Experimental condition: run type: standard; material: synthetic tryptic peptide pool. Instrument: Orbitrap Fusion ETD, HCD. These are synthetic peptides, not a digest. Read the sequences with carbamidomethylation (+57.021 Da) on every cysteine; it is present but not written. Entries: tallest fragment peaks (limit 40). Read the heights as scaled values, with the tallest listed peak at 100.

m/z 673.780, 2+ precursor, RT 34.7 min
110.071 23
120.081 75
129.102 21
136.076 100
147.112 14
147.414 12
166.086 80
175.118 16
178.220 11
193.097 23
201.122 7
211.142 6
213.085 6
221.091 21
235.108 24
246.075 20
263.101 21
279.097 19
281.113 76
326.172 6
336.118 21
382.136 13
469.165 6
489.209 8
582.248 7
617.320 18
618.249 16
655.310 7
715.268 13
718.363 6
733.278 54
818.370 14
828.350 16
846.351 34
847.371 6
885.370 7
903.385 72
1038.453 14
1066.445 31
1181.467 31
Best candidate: YTSHEDIGYDF
Confidence in the match: secure
Modifications: none
Elemental formula: C61H79N13O22
Matched intensity: 76%
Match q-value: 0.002
Neutral mass: 1345.545 Da
Ion assignments:
- immonium H, 110.07
- immonium F, 120.08
- immonium Y, 136.08
- y1, 166.09
- internal GY-28, 193.10
- internal GY, 221.09
- y2-18, 263.10
- internal YD, 279.10
- y2, 281.11
- internal GYD, 336.12
- internal HED, 382.14
- internal SHED, 469.17
- b4, 489.21
- b5, 618.25
- b6-18, 715.27
- b6, 733.28
- b7-18, 828.35
- b8-18, 885.37
- b8, 903.39
- a9, 1038.45
- b9, 1066.45
- b10, 1181.47